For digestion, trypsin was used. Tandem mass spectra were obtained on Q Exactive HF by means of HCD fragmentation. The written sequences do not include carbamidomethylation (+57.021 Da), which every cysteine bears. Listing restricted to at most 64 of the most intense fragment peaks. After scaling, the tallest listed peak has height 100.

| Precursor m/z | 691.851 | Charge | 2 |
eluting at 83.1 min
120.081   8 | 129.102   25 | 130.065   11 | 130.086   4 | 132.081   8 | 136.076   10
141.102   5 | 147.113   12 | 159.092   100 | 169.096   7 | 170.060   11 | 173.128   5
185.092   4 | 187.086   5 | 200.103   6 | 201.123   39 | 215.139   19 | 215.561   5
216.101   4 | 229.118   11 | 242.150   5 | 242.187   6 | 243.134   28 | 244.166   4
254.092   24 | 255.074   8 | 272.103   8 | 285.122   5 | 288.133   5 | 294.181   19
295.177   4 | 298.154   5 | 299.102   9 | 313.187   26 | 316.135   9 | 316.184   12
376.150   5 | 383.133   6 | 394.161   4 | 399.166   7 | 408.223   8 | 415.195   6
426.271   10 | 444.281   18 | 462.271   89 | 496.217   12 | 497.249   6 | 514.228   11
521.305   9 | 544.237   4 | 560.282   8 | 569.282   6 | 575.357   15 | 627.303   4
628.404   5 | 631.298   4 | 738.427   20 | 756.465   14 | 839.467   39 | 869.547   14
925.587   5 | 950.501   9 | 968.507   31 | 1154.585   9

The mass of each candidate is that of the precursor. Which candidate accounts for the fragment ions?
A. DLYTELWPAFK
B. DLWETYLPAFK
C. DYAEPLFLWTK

The answer is DLWETYLPAFK, option B. b and y ions matched to peaks: 5 for A, 10 for B and 1 for C.

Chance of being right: 0.99
Interpreted peaks: 147.113 y1; 294.181 y2; 462.271 y4; 575.357 y5; 839.467 y7; 968.507 y8; 1154.585 y9; 229.118 b2; 415.195 b3; 544.237 b4; 129.102 y1-H2O; 130.086 y1-NH3; 950.501 y8-H2O; 569.282 y9-NH3++; 201.123 a2; 141.102 int PA-CO; 169.096 int PA; 376.150 int ETY-H2O; 394.161 int ETY; 120.081 immonium F; 136.076 immonium Y; 159.092 immonium W